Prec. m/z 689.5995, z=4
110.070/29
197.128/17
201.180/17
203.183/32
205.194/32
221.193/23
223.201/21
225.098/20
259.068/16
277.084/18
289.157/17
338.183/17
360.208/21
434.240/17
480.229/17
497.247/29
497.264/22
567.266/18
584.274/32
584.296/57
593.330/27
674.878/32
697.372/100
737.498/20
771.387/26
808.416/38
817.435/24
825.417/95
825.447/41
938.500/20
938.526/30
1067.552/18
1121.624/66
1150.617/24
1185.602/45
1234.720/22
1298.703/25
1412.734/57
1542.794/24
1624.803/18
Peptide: [iTRAQ8plex]-K[iTRAQ8plex]M[Oxidation]EGDLNEM[Oxidation]EIQLSHANR
Chance of being right: 99%
Next best: -
Modifications: an iTRAQ 8-plex tag on the N-terminus, an iTRAQ 8-plex tag on K1, oxidation on M2 and oxidation on M9; Formula: C100[13C]14H191N33[15N]2O39S2; Mass error: -7.3 ppm; Intensity explained: 39%; Backbone bonds with an ion: 10 of 17; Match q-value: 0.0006; Order taken from the database: M2-D5, N7-M9, H15-A16, N17-R18
Annotation: 289.157 y2+, 497.264 y4+, 584.296 y5+, 697.372 y6+, 825.447 y7+, 938.526 y8+, 1067.552 y9+, 737.498 b1+, 593.330 b5++, 1298.703 b6+, 480.229 y4-NH3+, 567.266 y5-NH3+, 808.416 y7-NH3+, 338.183 internal LSH, 110.070 immonium H

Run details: Species of origin: Felis catus. The sample: time: 7 days post-infection. Protease used: trypsin. Acquisition was done on TripleTOF 5600.